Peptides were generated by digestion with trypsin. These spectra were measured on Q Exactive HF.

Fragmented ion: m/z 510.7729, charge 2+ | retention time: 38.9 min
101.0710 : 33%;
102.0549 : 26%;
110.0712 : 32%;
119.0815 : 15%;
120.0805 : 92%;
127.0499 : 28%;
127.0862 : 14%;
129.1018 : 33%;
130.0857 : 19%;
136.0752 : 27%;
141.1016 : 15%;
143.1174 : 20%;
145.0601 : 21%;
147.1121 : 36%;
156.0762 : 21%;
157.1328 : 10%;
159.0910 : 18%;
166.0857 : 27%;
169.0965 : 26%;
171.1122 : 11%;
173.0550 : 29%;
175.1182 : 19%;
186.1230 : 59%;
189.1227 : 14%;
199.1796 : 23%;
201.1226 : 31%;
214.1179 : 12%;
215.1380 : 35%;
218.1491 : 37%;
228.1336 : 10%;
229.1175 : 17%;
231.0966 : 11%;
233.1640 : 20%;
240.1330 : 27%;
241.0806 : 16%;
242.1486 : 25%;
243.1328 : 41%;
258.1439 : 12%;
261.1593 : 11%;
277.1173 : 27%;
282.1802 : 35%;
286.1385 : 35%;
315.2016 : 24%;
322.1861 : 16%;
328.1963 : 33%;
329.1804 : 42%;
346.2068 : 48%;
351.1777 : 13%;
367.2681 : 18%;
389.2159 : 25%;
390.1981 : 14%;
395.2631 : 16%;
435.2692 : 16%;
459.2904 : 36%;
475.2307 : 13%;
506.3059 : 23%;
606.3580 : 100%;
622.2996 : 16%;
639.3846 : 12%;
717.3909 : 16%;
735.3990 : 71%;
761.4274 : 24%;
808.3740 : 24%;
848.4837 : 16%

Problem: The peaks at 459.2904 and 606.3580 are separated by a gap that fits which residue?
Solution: The gap amounts to 147.0676; the matching residue is phenylalanine (F) at residue mass 147.0684.

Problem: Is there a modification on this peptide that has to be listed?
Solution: No modification to report.

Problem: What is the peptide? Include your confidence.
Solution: GDLEFIQAK (99%)

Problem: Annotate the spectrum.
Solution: 101.0710 (imm(Q)); 102.0549 (imm(E)); 120.0805 (imm(F)); 129.1018 (y1-H2O); 130.0857 (y1-NH3); 145.0601 (a2); 147.1121 (y1); 173.0550 (b2); 201.1226 (y2-NH3); 218.1491 (y2); 258.1439 (a3); 286.1385 (b3); 328.1963 (y3-H2O); 329.1804 (y3-NH3); 346.2068 (y3); 389.2159 (int. FIQ); 390.1981 (int. LEF); 459.2904 (y4); 606.3580 (y5); 717.3909 (y6-H2O); 735.3990 (y6); 848.4837 (y7)

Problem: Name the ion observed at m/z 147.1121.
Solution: The identity of the m/z 147.1121 peak is y1: the last residue (K), charge 1+.

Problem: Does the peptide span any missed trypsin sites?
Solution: Missed cleavages: none.

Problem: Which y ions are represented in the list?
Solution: y1, y2, y3, y4, y5, y6 and y7.